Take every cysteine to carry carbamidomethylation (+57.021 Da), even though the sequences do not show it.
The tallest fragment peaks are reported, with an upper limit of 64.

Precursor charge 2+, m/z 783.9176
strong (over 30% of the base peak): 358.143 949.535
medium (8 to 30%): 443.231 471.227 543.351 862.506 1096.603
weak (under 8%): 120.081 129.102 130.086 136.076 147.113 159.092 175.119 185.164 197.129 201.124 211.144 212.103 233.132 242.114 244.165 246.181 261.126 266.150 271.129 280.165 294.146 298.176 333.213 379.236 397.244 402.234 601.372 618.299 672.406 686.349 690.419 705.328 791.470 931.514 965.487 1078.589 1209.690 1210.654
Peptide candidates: {"[-17.0265]-QVM[+15.9949]LFSATFPLSVK": 0.99}
Modifications: cyclisation to pyroglutamate on the N-terminus and oxidation on M3 | Theoretical neutral mass: 1565.8164 Da | Precursor error: +2.7 ppm | Source protein: ATP-dependent RNA helicase DHH1 (SMACR_06365, A0A8S8ZH69) | Position in protein: 220-233 | Stretches of unproven order: Q1-M3, P10-L11
What each peak is:
- 120.081: imm(F)
- 129.102: y1-H2O
- 130.086: y1-NH3
- 147.113: y1
- 201.124: internal LS
- 211.144: internal PL
- 233.132: internal M[+15.9949]L-CO
- 246.181: y2
- 261.126: internal M[+15.9949]L
- 280.165: internal PLS-H2O
- 294.146: b3-CH4SO
- 298.176: internal PLS
- 333.213: y3
- 358.143: b3
- 397.244: internal PLSV
- 443.231: a4
- 471.227: b4
- 543.351: y5
- 618.299: b5
- 672.406: y6-H2O
- 690.419: y6
- 705.328: b6
- 791.470: y7
- 862.506: y8
- 949.535: y9
- 1078.589: y10-H2O
- 1096.603: y10
- 1209.690: y11

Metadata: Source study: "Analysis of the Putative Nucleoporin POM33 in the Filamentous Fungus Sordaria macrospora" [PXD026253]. Sample from Sordaria macrospora. Recorded for this sample: material: mycelium; medium: biomalt maize medium (BMM), liquid; time: 3 days growth; extract: anti-TagRFP-T pulldown, in-gel tryptic digest. Digest: trypsin. The data come from Q Exactive HF. The software merged each recognised isotope cluster into one peak at charge 1.